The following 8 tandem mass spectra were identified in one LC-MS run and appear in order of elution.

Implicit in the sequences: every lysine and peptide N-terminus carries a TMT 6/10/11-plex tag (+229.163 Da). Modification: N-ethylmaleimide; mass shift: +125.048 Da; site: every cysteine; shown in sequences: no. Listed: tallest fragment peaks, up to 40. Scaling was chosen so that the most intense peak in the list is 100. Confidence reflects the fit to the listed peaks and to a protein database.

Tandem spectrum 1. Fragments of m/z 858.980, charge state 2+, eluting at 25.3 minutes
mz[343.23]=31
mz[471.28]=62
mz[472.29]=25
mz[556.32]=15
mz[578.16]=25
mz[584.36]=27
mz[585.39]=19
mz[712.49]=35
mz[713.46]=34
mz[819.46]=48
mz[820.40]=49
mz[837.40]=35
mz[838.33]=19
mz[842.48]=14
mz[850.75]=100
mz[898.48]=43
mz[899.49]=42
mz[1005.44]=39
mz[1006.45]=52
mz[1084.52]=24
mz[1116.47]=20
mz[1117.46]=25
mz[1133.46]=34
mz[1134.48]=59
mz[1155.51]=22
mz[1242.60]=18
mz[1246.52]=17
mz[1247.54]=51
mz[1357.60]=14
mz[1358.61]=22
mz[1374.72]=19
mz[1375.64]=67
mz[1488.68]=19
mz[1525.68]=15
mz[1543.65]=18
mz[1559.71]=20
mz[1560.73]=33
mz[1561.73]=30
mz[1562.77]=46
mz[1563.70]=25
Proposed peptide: LQIQGEGQASSTIR, 0.90
Modified residues: only the fixed ones
Molecular formula: C69[13C]4H126N21[15N]O25
Marked peaks: [(819.46, "y8"), (1005.44, "y10"), (1133.46, "y11"), (1246.52, "y12"), (1374.72, "y13"), (343.23, "b1"), (471.28, "b2"), (584.36, "b3"), (712.49, "b4"), (898.48, "b6"), (1116.47, "y11-NH3"), (1357.60, "y13-NH3"), (1525.68, "b13-NH3"), (556.32, "a3"), (850.75, "p-NH3(2+)"), (472.29, "b2 iso1")]

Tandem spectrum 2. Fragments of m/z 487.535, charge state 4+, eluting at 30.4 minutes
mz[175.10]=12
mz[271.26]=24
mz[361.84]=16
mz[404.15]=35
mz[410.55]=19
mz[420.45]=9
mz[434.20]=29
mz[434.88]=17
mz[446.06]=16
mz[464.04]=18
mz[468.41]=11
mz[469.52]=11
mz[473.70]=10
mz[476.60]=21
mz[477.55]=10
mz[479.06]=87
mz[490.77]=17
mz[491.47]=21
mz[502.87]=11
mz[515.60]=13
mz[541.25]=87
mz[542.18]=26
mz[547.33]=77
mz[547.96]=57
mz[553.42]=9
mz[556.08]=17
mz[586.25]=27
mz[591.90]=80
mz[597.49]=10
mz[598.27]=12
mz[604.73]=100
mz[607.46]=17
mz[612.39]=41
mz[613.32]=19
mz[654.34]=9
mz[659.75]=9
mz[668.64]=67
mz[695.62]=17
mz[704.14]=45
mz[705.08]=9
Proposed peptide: RVPLTALLNQAHNDR, 0.99
Modified residues: only the fixed ones
Molecular formula: C81[13C]4H144N27[15N]O24
Marked peaks: [(175.10, "y1"), (404.15, "y3"), (541.25, "y4"), (271.26, "y4(2+)"), (612.39, "y5"), (490.77, "b7(2+)"), (547.33, "b8(2+)"), (604.73, "b9(2+)"), (668.64, "b10(2+)"), (704.14, "b11(2+)"), (591.90, "b14(3+)"), (468.41, "b2-NH3"), (542.18, "y4 iso1"), (613.32, "y5 iso1")]

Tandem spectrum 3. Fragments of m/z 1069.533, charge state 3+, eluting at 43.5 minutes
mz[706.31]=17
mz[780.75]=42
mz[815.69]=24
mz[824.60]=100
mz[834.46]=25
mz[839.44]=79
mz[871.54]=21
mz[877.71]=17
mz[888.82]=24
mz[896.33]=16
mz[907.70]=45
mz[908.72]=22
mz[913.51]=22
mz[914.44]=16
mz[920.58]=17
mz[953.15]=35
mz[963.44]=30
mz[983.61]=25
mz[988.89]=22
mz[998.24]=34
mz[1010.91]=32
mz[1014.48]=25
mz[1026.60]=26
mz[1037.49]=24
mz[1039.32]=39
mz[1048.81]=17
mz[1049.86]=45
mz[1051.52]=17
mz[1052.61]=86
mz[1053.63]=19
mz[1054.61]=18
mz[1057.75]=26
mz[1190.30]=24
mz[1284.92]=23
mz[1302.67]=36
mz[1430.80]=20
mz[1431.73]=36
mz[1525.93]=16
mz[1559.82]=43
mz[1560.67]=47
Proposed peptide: GLGDGIESSGTVQEPDAGGSSLEQDSQK, 0.90
Modified residues: only the fixed ones
Molecular formula: C126[13C]8H218N34[15N]2O54
Marked peaks: [(706.31, "y4"), (834.46, "y5"), (963.44, "y6"), (824.60, "y14(2+)"), (888.82, "y15(2+)"), (953.15, "y16(2+)"), (871.54, "b7"), (1302.67, "b12"), (1430.80, "b13"), (1559.82, "b14"), (780.75, "b14(2+)"), (877.71, "b16-H2O(2+)"), (1560.67, "b14 iso1")]

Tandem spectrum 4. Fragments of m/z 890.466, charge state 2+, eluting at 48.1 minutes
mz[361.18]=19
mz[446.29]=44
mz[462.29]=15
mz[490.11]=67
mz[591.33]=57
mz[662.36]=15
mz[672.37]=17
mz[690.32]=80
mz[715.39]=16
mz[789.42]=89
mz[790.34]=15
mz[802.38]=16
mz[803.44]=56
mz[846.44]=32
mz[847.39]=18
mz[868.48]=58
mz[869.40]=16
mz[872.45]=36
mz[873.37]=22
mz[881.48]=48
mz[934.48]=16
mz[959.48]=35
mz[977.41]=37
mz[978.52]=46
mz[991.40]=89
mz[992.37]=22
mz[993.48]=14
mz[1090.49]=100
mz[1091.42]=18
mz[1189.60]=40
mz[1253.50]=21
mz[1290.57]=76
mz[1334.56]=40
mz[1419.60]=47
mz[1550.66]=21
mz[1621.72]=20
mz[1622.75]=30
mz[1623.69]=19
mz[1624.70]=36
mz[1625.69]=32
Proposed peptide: METVVTSPMEGTIR, 0.99
Modified residues: only the fixed ones
Molecular formula: C72[13C]4H131N18[15N]O25S2
Marked peaks: [(446.29, "y4"), (803.44, "y7"), (991.40, "y9"), (1090.49, "y10"), (1189.60, "y11"), (1290.57, "y12"), (1419.60, "y13"), (361.18, "b1"), (490.11, "b2"), (591.33, "b3"), (690.32, "b4"), (789.42, "b5"), (977.41, "b7"), (1334.56, "b10"), (672.37, "b4-H2O"), (872.45, "b6-H2O"), (959.48, "b7-H2O"), (462.29, "a2"), (662.36, "a4"), (881.48, "p-H2O(2+)"), (790.34, "b5 iso1"), (992.37, "y9 iso1"), (1091.42, "y10 iso1")]

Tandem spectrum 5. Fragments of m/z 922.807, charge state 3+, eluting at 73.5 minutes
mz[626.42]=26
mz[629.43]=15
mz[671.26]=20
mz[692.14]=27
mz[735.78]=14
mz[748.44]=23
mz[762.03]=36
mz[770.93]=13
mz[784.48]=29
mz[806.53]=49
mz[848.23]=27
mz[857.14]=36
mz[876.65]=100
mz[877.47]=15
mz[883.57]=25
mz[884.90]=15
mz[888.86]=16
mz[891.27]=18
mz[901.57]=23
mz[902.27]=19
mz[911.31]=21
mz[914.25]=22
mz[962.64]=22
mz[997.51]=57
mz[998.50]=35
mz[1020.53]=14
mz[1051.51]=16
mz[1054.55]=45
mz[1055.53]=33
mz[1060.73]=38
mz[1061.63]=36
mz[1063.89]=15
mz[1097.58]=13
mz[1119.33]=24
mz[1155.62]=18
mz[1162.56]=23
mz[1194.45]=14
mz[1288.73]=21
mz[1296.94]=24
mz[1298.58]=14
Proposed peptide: TNQLEDTYGMSAATGPATVVQNLR, 0.90
Modified residues: only the fixed ones
Molecular formula: C114[13C]4H193N32[15N]O41S
Marked peaks: [(629.43, "y5"), (997.51, "y9"), (1054.55, "y10"), (1155.62, "y11"), (1097.58, "y21(2+)"), (1194.45, "b8"), (770.93, "b12(2+)"), (806.53, "b13(2+)"), (857.14, "b14(2+)"), (1119.33, "b20(2+)"), (1296.94, "b23(2+)"), (883.57, "y8-NH3"), (762.03, "b12-H2O(2+)"), (876.65, "b15-H2O(2+)"), (1060.73, "b19-H2O(2+)"), (998.50, "y9 iso1"), (1055.53, "y10 iso1")]

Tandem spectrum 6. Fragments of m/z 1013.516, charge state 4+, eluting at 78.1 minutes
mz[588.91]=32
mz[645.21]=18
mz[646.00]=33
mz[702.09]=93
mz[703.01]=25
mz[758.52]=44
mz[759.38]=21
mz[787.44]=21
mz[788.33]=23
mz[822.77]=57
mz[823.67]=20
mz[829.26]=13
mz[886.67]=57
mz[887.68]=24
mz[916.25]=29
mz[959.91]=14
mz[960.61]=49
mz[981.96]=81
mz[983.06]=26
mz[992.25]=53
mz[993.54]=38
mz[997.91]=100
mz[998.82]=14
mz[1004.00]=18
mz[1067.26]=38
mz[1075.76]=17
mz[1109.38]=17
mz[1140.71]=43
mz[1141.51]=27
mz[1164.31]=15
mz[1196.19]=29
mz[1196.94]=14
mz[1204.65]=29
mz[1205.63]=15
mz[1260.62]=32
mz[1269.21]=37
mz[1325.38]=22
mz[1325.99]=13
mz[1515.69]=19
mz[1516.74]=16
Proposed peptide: KLEMSELLLQQFSSQSSAAGGNEQLQHAM(+15.99)EER, 0.90
Modified residues: oxidation on M29
Molecular formula: C165[13C]8H282N46[15N]2O59S2
Marked peaks: [(788.33, "y6"), (1067.26, "y20(2+)"), (1140.71, "y21(2+)"), (1204.65, "y22(2+)"), (1325.38, "y24(2+)"), (960.61, "b4"), (588.91, "b6(2+)"), (702.09, "b8(2+)"), (1515.69, "b9"), (758.52, "b9(2+)"), (822.77, "b10(2+)"), (886.67, "b11(2+)"), (1004.00, "b13(2+)"), (829.26, "y15(2+) or b3"), (916.25, "y7 or y17(2+)"), (1516.74, "b9 iso1")]

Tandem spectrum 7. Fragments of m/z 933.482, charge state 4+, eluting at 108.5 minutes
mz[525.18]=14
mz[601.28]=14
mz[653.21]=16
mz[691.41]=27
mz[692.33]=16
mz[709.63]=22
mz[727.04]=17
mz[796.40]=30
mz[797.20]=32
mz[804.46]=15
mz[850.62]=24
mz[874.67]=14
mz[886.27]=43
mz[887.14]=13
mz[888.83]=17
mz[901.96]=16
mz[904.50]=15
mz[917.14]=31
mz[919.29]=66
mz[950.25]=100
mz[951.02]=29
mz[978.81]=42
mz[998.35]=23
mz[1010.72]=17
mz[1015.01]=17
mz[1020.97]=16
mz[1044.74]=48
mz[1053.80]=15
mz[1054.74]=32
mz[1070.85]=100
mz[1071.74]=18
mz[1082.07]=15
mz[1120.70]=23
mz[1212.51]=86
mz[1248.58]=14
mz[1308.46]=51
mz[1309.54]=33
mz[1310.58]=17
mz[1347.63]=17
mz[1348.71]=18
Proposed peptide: LENLLLVQHQPGGAAQGPSPADPCPTLACPTR, 0.90
Modified residues: only the fixed ones
Molecular formula: C160[13C]4H261N44[15N]O50S2
Marked peaks: [(601.28, "y4"), (1308.46, "y10"), (796.40, "y13(2+)"), (917.14, "y16(2+)"), (709.63, "b10(2+)"), (850.62, "b14(2+)"), (950.25, "b16(2+)"), (978.81, "b17(2+)"), (1070.85, "b19(2+)"), (1212.51, "b22(2+)"), (886.27, "y7 or b15(2+)"), (1309.54, "y10 iso1")]

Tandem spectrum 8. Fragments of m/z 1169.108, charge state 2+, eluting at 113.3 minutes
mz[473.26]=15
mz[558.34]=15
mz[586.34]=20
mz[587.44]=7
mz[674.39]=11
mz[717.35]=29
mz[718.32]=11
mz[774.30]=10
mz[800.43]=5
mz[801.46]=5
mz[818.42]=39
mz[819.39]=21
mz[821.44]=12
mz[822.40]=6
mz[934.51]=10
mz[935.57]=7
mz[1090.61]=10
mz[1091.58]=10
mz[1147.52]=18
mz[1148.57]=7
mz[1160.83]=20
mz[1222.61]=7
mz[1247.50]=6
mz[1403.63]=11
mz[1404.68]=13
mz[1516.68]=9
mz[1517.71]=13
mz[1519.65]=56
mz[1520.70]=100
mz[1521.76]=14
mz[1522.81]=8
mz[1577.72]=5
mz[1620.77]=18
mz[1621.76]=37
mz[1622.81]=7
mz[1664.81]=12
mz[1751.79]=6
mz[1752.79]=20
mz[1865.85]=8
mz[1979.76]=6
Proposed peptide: ENLMTPSNMGVIFGPTLMR, 0.90
Modified residues: only the fixed ones
Molecular formula: C99[13C]4H170N25[15N]O29S3
Marked peaks: [(674.39, "y6"), (821.44, "y7"), (934.51, "y8"), (1090.61, "y10"), (1519.65, "y14"), (1620.77, "y15"), (1751.79, "y16"), (473.26, "b2"), (586.34, "b3"), (717.35, "b4"), (818.42, "b5"), (1247.50, "b9"), (1403.63, "b11"), (1516.68, "b12"), (1404.68, "y13-H2O"), (800.43, "b5-H2O"), (801.46, "b5-NH3"), (558.34, "a3"), (587.44, "b3 iso1"), (718.32, "b4 iso1"), (819.39, "b5 iso1"), (822.40, "y7 iso1"), (935.57, "y8 iso1")]

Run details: The sample under study is from Mus musculus. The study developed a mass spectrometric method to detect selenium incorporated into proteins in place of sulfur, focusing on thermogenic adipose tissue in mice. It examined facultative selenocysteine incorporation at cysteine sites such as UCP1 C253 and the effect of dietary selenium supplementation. Enzyme: trypsin. Which instrument and fragmentation? LTQ Orbitrap Velos and CID. Fragments were measured at unit resolution, so match them within 0.5 m/z.